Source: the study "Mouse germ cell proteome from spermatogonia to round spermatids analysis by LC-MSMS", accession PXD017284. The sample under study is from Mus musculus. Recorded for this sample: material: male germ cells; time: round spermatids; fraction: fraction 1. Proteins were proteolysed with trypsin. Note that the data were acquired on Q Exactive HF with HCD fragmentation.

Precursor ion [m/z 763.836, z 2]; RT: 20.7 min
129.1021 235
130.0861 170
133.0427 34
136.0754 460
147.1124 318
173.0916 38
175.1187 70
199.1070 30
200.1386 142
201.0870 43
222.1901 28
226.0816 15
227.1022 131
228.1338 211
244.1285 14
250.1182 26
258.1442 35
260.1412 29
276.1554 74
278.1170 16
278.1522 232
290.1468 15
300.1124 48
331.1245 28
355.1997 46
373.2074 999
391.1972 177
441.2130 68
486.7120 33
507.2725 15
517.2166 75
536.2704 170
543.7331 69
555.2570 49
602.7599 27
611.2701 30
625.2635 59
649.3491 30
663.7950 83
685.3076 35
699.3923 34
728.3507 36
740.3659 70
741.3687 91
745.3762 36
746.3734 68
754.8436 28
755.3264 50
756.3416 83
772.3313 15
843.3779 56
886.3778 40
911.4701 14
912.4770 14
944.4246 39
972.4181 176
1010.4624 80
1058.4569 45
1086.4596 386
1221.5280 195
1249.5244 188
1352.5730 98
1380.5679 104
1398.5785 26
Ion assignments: 147.11 -> y1 | 278.15 -> y2 | 441.21 -> y3 | 555.26 -> y4 | 1010.46 -> y9 | 663.80 -> y11^2 | 201.09 -> b2 | 517.22 -> b4 | 685.31 -> b6 | 756.34 -> b7 | 843.38 -> b8 | 972.42 -> b9 | 486.71 -> b9^2 | 1086.46 -> b10 | 543.73 -> b10^2 | 1249.52 -> b11 | 625.26 -> b11^2 | 1380.57 -> b12 | 129.10 -> y1-H2O | 130.09 -> y1-NH3 | 260.14 -> y2-H2O | 173.09 -> a2 | 728.35 -> a7 | 944.42 -> a9 | 1221.53 -> a11 | 1352.57 -> a12 | 755.33 -> precursor-NH3^2 | 331.12 -> int. SEN | 133.04 -> Imm-C(cam) | 136.08 -> Imm-Y
Sequence: AEC[+57.0215]RPAASENYMK
Certainty: confident, 99%
Chemical formula: C62H99N19O22S2
Share of listed intensity explained: 56%
Cleavages seen: 9 of 12
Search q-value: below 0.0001
Species: Mus musculus
Residues whose order the peaks leave open: A1-E2, C3-R4, P5-A6